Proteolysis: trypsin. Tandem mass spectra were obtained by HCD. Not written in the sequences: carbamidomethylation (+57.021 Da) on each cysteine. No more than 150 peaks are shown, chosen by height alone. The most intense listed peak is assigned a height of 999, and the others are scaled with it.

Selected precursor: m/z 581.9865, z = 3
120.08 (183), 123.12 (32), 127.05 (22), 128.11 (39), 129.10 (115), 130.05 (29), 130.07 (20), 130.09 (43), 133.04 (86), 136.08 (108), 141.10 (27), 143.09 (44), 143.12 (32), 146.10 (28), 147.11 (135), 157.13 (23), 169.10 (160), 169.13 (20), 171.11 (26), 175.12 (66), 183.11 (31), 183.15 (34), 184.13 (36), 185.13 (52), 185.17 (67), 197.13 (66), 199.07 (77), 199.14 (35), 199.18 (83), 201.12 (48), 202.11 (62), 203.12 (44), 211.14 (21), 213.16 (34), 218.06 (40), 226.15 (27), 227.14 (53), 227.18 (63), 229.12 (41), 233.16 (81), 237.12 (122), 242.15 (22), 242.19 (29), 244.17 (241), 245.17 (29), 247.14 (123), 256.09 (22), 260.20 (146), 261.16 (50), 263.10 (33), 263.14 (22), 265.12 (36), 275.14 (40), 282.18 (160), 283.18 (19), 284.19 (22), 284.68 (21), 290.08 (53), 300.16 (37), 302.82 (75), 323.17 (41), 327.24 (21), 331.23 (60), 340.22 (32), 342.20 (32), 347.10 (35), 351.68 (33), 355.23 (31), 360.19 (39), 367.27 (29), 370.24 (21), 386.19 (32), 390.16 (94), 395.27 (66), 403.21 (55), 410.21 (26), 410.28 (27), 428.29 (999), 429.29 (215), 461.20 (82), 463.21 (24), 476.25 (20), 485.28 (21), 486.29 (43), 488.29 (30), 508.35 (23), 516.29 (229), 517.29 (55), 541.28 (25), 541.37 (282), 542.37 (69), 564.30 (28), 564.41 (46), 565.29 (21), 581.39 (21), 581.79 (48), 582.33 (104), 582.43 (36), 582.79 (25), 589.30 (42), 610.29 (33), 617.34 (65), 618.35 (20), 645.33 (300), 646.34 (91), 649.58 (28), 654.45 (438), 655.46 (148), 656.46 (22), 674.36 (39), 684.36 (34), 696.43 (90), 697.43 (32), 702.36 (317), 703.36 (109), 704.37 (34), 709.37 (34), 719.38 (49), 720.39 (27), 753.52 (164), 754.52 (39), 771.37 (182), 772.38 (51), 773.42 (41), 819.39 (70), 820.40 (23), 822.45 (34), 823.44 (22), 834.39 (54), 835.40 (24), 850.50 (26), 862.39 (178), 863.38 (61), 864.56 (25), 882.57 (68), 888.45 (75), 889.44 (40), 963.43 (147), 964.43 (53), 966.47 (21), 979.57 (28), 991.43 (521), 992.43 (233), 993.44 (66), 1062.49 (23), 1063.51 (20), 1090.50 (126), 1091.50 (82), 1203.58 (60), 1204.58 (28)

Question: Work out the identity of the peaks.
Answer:
| m/z | ion |
|---|---|
| 147.11 | y1 +K |
| 260.20 | y2 +L |
| 331.23 | y3 +A |
| 428.29 | y4 +P |
| 541.37 | y5 +I |
| 654.45 | y6 +L |
| 753.52 | y7 +V |
| 882.57 | y8 +E |
| 773.42 | y14^2+ |
| 403.21 | b3 +(+42.01)-RFG |
| 202.11 | b3^2+ |
| 516.29 | b4 +L |
| 645.33 | b5 +E |
| 323.17 | b5^2+ |
| 702.36 | b6 +G |
| 351.68 | b6^2+ |
| 862.39 | b7 +C |
| 991.43 | b8 +E |
| 1090.50 | b9 +V |
| 1203.58 | b10 +L |
| 129.10 | y1-18 |
| 130.09 | y1-17 |
| 242.19 | y2-18 |
| 410.28 | y4-18 |
| 864.56 | y8-18 |
| 488.29 | a4 |
| 617.34 | a5 |
| 674.36 | a6 |
| 834.39 | a7 |
| 963.43 | a8 |
| 141.10 | int PA-28 |
| 143.12 | int GL-28 |
| 157.13 | int AL-28 |
| 169.10 | int PA |
| 171.11 | int GL |
| 183.15 | int IP-28 |
| 185.13 | int AL |
| 185.17 | int VL-28 |
| 199.18 | int LI-28 |
| 201.12 | int EV-28 |
| 211.14 | int IP |
| 213.16 | int VL |
| 218.06 | int GC |
| 227.18 | int LI |
| 229.12 | int EV |
| 282.18 | int IPA |
| 290.08 | int CE |
| 300.16 | int GLE |
| 342.20 | int EVL |
| 347.10 | int EGC |
| 395.27 | int LIPA |
| 120.08 | F immonium |
| 133.04 | C(cam) immonium |
| 283.18 | int IPA M+1 |
| 429.29 | y4 M+1 |
| 517.29 | b4 M+1 |
| 542.37 | y5 M+1 |
| 646.34 | b5 M+1 |
| 655.46 | y6 M+1 |
| 656.46 | y6 M+2 |
| 703.36 | b6 M+1 |
| 704.37 | b6 M+2 |
| 754.52 | y7 M+1 |
| 835.40 | a7 M+1 |
| 863.38 | b7 M+1 |
| 964.43 | a8 M+1 |
| 992.43 | b8 M+1 |
| 993.44 | b8 M+2 |
| 1091.50 | b9 M+1 |
| 1204.58 | b10 M+1 |

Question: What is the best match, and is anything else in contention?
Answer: (+42.01)-RFGLEGCEVLIPALK, 0.85

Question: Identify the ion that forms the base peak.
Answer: The annotation at m/z 428.29 is y4, which stands for the last 4 residues (PALK), charge 1+.